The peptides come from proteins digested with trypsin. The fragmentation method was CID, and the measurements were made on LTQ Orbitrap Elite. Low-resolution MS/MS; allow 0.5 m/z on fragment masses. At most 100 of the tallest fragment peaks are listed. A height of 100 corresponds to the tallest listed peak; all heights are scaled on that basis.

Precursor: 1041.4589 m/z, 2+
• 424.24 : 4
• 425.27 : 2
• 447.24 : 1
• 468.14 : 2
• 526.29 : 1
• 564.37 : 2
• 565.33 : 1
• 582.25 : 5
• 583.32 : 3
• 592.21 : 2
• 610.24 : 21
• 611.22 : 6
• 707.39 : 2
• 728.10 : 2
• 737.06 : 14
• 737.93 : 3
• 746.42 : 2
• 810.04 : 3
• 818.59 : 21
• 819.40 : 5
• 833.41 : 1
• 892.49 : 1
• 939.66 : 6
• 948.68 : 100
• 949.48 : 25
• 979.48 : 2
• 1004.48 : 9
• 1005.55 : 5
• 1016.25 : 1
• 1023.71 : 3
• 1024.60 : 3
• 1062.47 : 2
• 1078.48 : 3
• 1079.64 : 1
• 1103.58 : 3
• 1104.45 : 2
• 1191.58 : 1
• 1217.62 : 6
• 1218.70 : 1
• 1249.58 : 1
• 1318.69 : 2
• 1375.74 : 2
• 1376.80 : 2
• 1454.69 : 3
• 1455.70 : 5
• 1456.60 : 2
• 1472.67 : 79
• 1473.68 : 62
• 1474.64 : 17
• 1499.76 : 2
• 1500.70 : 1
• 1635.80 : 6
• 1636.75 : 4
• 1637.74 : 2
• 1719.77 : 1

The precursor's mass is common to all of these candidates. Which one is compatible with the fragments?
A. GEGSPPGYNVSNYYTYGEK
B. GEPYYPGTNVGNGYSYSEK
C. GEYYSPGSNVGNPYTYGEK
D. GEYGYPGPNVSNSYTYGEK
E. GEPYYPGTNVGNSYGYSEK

Selected: E, GEPYYPGTNVGNSYGYSEK. Matched b and y ions by option: 3 for A, 19 for B, 2 for C, 1 for D and 22 for E.

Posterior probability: 0.99
Explained peaks:
447.24	b4
526.29	y4
582.25	a5
583.32	y5
592.21	b5-H2O
610.24	b5
611.22	b5 isotope
707.39	b6
737.06	y14++
818.59	y15++
833.41	y7
939.66	y17-H2O++
948.68	y17++
979.48	b9
1004.48	y9
1005.55	y9 isotope
1078.48	b10
1079.64	b10 isotope
1103.58	y10
1104.45	y10 isotope
1217.62	y11
1218.70	y11 isotope
1249.58	b12
1375.74	y13
1376.80	y13 isotope
1454.69	y14-H2O
1455.70	y14-NH3
1456.60	y14-NH3 isotope
1472.67	y14
1473.68	y14 isotope
1499.76	b14
1500.70	b14 isotope
1635.80	y15
1636.75	y15 isotope
1719.77	b16